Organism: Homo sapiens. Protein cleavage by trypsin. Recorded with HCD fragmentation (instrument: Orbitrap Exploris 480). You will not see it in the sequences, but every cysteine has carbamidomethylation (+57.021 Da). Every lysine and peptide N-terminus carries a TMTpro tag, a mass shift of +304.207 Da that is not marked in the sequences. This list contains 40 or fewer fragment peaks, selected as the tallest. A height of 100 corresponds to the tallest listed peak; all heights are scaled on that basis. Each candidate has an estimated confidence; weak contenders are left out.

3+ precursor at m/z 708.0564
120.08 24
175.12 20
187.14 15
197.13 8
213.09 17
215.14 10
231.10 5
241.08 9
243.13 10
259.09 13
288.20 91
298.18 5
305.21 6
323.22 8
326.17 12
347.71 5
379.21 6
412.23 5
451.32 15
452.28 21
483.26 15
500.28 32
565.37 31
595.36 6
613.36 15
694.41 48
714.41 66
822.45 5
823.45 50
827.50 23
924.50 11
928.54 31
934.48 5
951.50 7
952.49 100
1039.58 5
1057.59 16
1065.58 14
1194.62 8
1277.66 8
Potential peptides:
1) FLEQ[+0.9840]ELETITIPDLR (confidence 0.99)
Theoretical neutral mass: 2121.1530 Da
Mass error: -2.6 ppm
Intensity explained: 93%
Cleavages seen: 13 of 14
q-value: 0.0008
Source protein: Phospholipid transfer protein (PLTP, P55058)
Position in protein: 41-55
Species: Homo sapiens
Observed mass: 2121.147 Da
Residues the ladder does not order: P12-D13
Explained peaks: 175.12 y1, 288.20 y2, 500.28 y4, 613.36 y5, 714.41 y6, 827.50 y7, 928.54 y8, 1057.59 y9, 452.28 b1, 565.37 b2, 694.41 b3, 823.45 b4, 952.49 b5, 1065.58 b6, 1194.62 b7, 483.26 y4-NH3, 595.36 y5-H2O, 1039.58 y9-H2O, 934.48 b5-H2O, 1277.66 b8-H2O, 924.50 a5, 187.14 internal TI-CO, 197.13 internal TI-H2O, 213.09 internal PD, 215.14 internal TI, 231.10 internal ET, 241.08 internal EQ[+0.9840]-H2O, 243.13 internal LE, 259.09 internal EQ[+0.9840], 326.17 internal IPD, 120.08 immonium F, 305.21 intact tag